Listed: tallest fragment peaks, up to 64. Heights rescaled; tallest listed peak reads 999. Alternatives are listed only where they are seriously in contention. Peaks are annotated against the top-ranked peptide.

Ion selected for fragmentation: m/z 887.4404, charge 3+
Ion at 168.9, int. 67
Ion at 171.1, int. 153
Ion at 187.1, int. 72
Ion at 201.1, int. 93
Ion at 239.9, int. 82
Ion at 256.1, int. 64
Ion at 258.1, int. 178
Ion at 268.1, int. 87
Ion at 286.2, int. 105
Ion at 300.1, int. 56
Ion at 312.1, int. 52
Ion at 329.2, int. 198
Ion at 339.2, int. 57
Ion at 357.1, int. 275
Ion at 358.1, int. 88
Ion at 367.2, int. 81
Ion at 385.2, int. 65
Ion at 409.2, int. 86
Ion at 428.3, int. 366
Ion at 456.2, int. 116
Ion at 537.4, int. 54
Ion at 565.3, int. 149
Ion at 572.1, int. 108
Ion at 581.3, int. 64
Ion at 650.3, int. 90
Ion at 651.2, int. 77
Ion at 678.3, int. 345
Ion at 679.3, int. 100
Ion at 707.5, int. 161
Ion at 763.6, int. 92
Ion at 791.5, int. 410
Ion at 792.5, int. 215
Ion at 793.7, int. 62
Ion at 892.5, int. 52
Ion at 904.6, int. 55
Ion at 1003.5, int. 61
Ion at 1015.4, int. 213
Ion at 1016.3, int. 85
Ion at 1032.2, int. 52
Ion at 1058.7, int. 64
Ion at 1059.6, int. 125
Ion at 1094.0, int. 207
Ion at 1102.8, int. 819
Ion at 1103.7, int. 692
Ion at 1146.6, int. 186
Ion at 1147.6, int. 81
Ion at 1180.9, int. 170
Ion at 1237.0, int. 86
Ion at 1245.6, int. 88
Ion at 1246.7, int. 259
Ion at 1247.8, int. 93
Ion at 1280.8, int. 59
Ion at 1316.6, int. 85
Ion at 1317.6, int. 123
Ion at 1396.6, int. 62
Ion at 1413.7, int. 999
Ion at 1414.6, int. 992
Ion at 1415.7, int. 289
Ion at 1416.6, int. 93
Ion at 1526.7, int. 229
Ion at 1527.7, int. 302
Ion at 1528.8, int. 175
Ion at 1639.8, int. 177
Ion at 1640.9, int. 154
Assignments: 409.2 is y3 | 1015.4 is y8 | 1146.6 is y9 | 1316.6 is y11 | 1413.7 is y12 | 707.5 is y12++ | 1526.7 is y13 | 1639.8 is y14 | 1102.8 is y19++ | 1180.9 is y21++ | 1245.6 is y22++ | 1280.8 is y23++ | 171.1 is b2 | 300.1 is b3 | 357.1 is b4 | 456.2 is b5 | 1246.7 is b12 | 1396.6 is y12-NH3 | 339.2 is b4-H2O | 329.2 is a4 | 428.3 is a5 | 1094.0 is y19-NH3++ or y19-H2O++ | 358.1 is b4 M+1 | 1016.3 is y8 M+1 | 1147.6 is y9 M+1 | 1247.8 is b12 M+1 | 1414.6 is y12 M+1 | 1640.9 is y14 M+1
Sequences that fit:
- VAEGVPTTQHLLPGLMEGQEYSFR with an M+1 precursor - tentative, 45%
- VAEGVPTTQ[Deamidated]HLLPGLMEGQEYSFR - doubtful, 30%
Neutral mass: 2659.299 Da (M+1 peak)

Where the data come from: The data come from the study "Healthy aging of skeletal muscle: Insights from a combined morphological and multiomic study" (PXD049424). Species: Homo sapiens. Conditions of this sample: material: skeletal muscle biopsy; clinical group: healthy (no neuromuscular disorder); extract: whole tissue protein lysate, tryptic digest. Enzyme used for proteolysis: trypsin. Acquired on Orbitrap Fusion Lumos with HCD. Fragment tolerance: 0.5 m/z.